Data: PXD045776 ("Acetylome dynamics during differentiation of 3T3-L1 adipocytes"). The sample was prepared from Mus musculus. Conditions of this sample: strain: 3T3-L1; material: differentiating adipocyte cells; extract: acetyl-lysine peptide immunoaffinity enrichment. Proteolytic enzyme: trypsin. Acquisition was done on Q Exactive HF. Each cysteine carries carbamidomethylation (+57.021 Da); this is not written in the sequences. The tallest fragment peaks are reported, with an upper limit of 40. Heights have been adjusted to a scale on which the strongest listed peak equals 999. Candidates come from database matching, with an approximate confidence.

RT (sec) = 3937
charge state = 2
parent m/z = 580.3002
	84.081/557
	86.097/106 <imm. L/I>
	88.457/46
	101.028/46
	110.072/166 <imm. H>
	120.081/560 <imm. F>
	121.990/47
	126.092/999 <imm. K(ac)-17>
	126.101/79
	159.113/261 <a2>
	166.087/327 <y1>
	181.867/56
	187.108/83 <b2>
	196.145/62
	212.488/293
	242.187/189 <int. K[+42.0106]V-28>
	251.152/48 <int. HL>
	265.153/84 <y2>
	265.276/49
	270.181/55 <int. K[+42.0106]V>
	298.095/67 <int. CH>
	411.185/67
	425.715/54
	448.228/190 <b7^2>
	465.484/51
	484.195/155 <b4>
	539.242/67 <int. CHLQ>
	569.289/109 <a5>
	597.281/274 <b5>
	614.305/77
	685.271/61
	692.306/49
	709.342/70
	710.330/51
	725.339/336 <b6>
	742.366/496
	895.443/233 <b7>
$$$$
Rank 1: SVCHLQK[+42.0106]VF
ID confidence: 0.99
Calculated monoisotopic mass: 1158.5856 Da | Mass error: +0.2 ppm | Share of listed intensity explained: 66% | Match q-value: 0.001 | Source protein: Annexin A2 (Anxa2, P07356) | Taxon: Mus musculus